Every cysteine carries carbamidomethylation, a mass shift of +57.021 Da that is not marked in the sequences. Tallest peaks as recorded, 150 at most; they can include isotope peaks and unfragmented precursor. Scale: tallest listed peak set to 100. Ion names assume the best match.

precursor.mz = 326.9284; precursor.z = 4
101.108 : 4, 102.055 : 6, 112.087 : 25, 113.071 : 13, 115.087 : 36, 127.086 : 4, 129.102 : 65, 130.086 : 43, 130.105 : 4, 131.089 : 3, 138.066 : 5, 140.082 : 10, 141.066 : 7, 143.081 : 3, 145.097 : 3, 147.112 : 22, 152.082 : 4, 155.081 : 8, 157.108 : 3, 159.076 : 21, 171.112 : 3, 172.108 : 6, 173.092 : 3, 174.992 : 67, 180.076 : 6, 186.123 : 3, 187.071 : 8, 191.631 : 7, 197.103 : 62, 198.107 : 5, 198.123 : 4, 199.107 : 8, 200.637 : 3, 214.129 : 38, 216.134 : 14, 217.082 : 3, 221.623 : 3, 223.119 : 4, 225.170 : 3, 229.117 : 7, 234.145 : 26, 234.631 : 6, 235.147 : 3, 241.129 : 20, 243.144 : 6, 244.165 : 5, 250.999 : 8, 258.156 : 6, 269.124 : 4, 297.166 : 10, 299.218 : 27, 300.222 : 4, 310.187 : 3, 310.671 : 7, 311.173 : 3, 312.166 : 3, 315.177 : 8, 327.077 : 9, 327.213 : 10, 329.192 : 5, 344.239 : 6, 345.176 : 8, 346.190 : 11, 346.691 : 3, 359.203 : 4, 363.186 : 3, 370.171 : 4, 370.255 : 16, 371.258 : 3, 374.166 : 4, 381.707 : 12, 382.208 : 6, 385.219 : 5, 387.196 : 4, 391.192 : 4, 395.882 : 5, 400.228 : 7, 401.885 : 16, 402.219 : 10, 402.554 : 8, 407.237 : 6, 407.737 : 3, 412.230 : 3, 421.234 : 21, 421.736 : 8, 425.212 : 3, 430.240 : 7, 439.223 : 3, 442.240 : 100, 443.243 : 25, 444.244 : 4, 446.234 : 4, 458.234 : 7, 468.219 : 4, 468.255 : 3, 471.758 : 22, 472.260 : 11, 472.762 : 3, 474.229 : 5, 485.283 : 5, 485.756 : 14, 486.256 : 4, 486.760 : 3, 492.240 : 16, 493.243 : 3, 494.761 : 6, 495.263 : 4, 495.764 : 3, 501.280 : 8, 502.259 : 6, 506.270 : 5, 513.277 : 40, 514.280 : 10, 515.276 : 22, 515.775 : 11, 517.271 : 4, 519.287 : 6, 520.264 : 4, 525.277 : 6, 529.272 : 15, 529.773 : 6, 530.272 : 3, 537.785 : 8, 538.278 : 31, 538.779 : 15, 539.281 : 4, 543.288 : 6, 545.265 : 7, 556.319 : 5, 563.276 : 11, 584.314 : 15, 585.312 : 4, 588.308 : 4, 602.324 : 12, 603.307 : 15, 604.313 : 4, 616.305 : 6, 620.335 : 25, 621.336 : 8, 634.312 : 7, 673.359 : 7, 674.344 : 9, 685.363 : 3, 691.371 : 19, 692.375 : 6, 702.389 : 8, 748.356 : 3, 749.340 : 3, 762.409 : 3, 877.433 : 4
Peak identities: 147.112 y1 +K, 234.145 y2 +S, 363.186 y3 +E, 519.287 y4 +R, 620.335 y5 +T, 310.671 y5 2+, 691.371 y6 +A, 346.190 y6 2+, 762.409 y7 +A, 381.707 y7 2+, 877.433 y8 +D, 439.223 y8 2+, 602.324 y11 2+ +GRI, 401.885 y11 3+, 159.076 b2 +TG, 315.177 b3 +R, 543.288 b5 +ID, 685.363 b7 +AA, 471.758 b9 2+ +TR, 129.102 y1-H2O, 130.086 y1-NH3, 216.134 y2-H2O, 345.176 y3-H2O, 173.092 y3-H2O 2+, 501.280 y4-H2O, 502.259 y4-NH3, 603.307 y5-NH3, 673.359 y6-H2O, 674.344 y6-NH3, 141.066 b2-H2O, 297.166 b3-H2O, 525.277 b5-H2O, 327.213 int GRI, 329.192 int ATR, 385.219 int RID, 387.196 int TRE, 400.228 int AATR, 442.240 int GRID, 458.234 int ATRE, 474.229 int TRES, 101.108 Imm-K, 102.055 Imm-E, 112.087 Imm-R-NH3, 130.105 y1-H2O iso1, 131.089 y1-NH3 iso1, 235.147 y2 iso1, 311.173 y5 2+ iso1, 346.691 y6 2+ iso1, 382.208 y7 2+ iso1, 402.219 y11 3+ iso1, 402.554 y11 3+ iso2, 443.243 int GRID iso1, 444.244 int GRID iso2, 472.260 b9 2+ iso1, 472.762 b9 2+ iso2, 604.313 y5-NH3 iso1, 621.336 y5 iso1, 692.375 y6 iso1
Proposed peptides:
1. TGRIDAATRESK (0.99)
Molecular formula: C52H93N19O20
Error: +0.1 ppm
Matched intensity: 45%
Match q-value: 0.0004
Source protein: Fibrinogen gamma chain (FGG, F6W2Y1)
Measured neutral mass: 1303.684 Da

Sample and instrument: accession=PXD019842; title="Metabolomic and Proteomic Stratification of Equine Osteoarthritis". Taxonomy: Equus caballus. Cleaved with trypsin. Spectra were acquired on Q Exactive.